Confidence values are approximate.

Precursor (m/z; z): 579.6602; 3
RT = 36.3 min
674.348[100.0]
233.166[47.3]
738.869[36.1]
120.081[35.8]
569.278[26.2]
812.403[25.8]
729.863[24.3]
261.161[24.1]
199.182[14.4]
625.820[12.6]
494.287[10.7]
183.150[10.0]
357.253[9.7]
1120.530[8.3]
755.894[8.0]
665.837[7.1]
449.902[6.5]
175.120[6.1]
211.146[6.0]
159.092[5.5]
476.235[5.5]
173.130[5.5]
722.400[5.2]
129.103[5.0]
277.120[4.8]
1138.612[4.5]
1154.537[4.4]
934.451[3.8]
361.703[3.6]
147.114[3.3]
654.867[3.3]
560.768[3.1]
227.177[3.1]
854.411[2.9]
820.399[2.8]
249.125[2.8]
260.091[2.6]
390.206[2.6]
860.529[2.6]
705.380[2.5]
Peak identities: y1 +K at 147.114; y3 +PL at 357.253; y7 at 860.529; y9 +DY at 1138.612; y11²⁺ +GL at 654.867; y13²⁺ +SD at 755.894; b2 +LL at 227.177; y1-H2O at 129.103; a2 at 199.182; imm F at 120.081
Sequence: LLSDGLDYFKIDPLK
Estimated probability: 0.90
Competing matches: none in contention
PTMs: none
Matched intensity: 18%
Cleavages seen: 6 of 14

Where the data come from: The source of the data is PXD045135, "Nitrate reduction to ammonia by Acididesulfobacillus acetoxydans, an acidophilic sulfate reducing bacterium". The biological material was derived from Acididesulfobacillus acetoxydans. Conditions of this sample: strain: DSM 29876; material: cells; medium: anoxic basal medium with glycerol and yeast extract; time: mid-exponential phase; treatment: nitrate as electron acceptor (20 mM nitrate). The protease here was trypsin. Data were collected with HCD fragmentation on Orbitrap Exploris 480.